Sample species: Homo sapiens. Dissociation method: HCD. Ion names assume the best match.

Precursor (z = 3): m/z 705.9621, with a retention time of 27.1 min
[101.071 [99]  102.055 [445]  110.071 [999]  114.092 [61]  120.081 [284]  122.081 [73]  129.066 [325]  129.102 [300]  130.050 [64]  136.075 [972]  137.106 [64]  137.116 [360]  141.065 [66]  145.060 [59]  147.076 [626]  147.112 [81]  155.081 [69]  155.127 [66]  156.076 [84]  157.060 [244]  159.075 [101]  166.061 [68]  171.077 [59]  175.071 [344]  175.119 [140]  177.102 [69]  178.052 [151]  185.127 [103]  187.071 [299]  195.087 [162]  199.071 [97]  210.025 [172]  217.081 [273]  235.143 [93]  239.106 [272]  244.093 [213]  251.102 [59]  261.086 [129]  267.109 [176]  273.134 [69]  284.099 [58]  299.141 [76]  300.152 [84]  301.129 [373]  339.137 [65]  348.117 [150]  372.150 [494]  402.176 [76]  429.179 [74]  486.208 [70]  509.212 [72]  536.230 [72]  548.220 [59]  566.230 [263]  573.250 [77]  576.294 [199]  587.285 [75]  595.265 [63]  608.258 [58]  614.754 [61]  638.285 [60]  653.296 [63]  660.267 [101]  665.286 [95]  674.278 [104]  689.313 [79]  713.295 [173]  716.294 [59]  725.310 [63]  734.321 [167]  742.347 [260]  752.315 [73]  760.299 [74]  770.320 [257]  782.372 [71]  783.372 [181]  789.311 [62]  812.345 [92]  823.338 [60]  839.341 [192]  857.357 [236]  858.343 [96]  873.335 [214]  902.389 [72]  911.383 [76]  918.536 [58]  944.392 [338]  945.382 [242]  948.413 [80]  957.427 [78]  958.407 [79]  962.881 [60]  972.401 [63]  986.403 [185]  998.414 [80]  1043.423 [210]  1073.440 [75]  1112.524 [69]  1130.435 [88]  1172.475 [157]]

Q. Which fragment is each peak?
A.
* 372.150 = y3
* 509.212 = y4
* 566.230 = y5
* 713.295 = y6
* 770.320 = y7
* 857.357 = y8
* 429.179 = y8++
* 944.392 = y9
* 1073.440 = y10
* 1130.435 = y11
* 175.071 = b2
* 873.335 = b10
* 986.403 = b11
* 1043.423 = b12
* 1172.475 = b13
* 217.081 = y2-H2O
* 548.220 = y5-H2O
* 752.315 = y7-H2O
* 839.341 = y8-H2O
* 962.881 = y20-NH3++
* 157.060 = b2-H2O
* 244.093 = b3-H2O
* 147.076 = a2
* 339.137 = int. HGSG
* 102.055 = imm. E
* 110.071 = imm. H
* 120.081 = imm. F

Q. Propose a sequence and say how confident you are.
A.
  SSSSGQ[+0.9840]HGSGLGESSGFGHHES | confident, 99%

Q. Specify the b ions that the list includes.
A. b2, b10, b11, b12 and b13.